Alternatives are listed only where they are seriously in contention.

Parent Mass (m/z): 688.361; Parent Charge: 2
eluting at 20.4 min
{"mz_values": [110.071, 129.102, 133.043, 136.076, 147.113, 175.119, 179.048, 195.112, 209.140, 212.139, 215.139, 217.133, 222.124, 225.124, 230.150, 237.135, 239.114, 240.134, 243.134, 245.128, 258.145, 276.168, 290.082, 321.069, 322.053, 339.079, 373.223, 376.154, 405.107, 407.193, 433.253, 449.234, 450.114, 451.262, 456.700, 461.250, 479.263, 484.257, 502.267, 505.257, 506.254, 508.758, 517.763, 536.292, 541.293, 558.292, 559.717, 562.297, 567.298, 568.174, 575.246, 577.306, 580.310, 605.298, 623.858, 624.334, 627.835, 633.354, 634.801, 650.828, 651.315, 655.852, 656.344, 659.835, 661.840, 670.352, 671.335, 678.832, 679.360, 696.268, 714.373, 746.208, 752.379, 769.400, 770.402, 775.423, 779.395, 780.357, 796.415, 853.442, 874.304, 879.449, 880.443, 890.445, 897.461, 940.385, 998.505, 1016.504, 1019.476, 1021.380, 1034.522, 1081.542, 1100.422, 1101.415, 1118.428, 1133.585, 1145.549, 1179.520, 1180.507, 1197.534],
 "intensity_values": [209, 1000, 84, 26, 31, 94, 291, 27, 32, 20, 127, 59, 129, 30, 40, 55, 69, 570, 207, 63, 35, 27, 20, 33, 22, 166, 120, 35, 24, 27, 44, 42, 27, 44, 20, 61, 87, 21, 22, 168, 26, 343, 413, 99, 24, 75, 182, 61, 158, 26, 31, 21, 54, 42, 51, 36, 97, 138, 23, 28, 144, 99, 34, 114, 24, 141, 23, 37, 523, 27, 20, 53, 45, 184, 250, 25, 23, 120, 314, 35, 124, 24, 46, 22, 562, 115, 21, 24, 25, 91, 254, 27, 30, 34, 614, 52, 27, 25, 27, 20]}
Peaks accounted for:
| m/z | ion |
|---|---|
| 110.071 | imm(H) |
| 133.043 | imm(C(cam)) |
| 136.076 | imm(Y) |
| 175.119 | y1 |
| 215.139 | a2 |
| 225.124 | b2-H2O |
| 243.134 | b2 |
| 449.234 | y7++ |
| 461.250 | b4-H2O |
| 479.263 | b4 |
| 505.257 | y4 |
| 508.758 | y8-H2O++ |
| 517.763 | y8++ |
| 558.292 | y9-H2O++ |
| 562.297 | b5-H2O |
| 567.298 | y9++ |
| 580.310 | b5 |
| 633.354 | y5 |
| 679.360 | precursor-H2O++ |
| 779.395 | y6-NH3 |
| 796.415 | y6 |
| 879.449 | y7-H2O |
| 880.443 | y7-NH3 |
| 897.461 | y7 |
| 1016.504 | y8-H2O |
| 1034.522 | y8 |
| 1133.585 | y9 |
Sequences that fit:
1) ELVHTYKGC(cam)IR, almost certain, 99%
Modified residues: carbamidomethylation on C9 | Molecular formula: C60H98N18O17S | Calculated mass: 1374.7078 Da | Matched intensity: 40% | Bond coverage: 7 of 10 | Neutral mass: 1374.707 Da | Stretches of unproven order: E1-L2, G8-I10

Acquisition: Experimental condition: run type: standard. Fragmentation by HCD. Sample: chemically synthesised peptides.